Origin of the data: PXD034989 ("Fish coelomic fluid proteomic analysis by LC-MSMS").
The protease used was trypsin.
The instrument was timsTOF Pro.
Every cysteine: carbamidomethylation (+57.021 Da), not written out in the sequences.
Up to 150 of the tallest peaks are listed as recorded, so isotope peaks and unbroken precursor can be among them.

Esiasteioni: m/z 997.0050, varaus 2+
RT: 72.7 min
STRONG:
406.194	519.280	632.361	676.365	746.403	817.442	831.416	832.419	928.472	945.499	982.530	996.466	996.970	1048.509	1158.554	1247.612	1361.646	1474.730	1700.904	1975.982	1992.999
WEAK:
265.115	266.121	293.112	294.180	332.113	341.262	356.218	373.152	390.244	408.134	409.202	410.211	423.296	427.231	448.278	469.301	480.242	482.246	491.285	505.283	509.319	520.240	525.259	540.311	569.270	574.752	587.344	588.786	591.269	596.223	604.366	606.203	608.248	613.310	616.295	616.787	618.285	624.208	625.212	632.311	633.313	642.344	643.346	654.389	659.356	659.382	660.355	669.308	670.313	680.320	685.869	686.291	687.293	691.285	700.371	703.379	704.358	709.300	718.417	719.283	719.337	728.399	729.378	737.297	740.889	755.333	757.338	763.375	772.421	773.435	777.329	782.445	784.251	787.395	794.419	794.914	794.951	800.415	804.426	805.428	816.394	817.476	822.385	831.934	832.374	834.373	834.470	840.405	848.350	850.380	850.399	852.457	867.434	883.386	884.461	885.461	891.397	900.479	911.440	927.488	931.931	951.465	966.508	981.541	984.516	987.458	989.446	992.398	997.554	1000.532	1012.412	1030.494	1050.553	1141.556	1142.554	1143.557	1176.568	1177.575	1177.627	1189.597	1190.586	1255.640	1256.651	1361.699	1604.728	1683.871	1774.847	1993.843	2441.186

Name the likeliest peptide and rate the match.
YELLINAQPM(+15.99)QPVADFK, near certain

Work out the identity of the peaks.
294.180 y2, 409.202 y3, 480.242 y4, 676.365 y6, 804.426 y7, 951.465 y8, 1048.509 y9, 1176.568 y10, 588.786 y10++, 1247.612 y11, 1361.646 y12, 1474.730 y13, 794.419 y14++, 1700.904 y15, 293.112 b2, 406.194 b3, 519.280 b4, 632.361 b5, 746.403 b6, 817.442 b7, 945.499 b8, 1189.597 b10, 787.395 y7-NH3, 984.516 y9-CH4SO, 1030.494 y9-H2O, 1158.554 y10-H2O, 1683.871 y15-NH3, 728.399 b6-H2O, 729.378 b6-NH3, 800.415 b7-NH3, 927.488 b8-H2O, 928.472 b8-NH3, 265.115 a2, 491.285 a4, 604.366 a5, 1992.999 parent, 356.218 ELL internal, 373.152 QPM(+15.99) internal, 427.231 INAQ internal, 469.301 ELLI internal, 569.270 PM(+15.99)QPV internal, 805.428 y7 iso1

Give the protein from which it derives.
Inter-alpha-trypsin inhibitor heavy chain H3-like isoform X1 (LOC113110944, A0A6P6QFU2, Carassius auratus), residues 154 to 170; the same sequence is also encoded elsewhere (other genes: 49).

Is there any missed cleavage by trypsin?
Count: 0.

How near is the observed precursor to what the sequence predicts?
Against the calculated m/z of 997.0086, the error is -3.6 ppm.

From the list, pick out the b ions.
b2, b3, b4, b5, b6, b7, b8 and b10.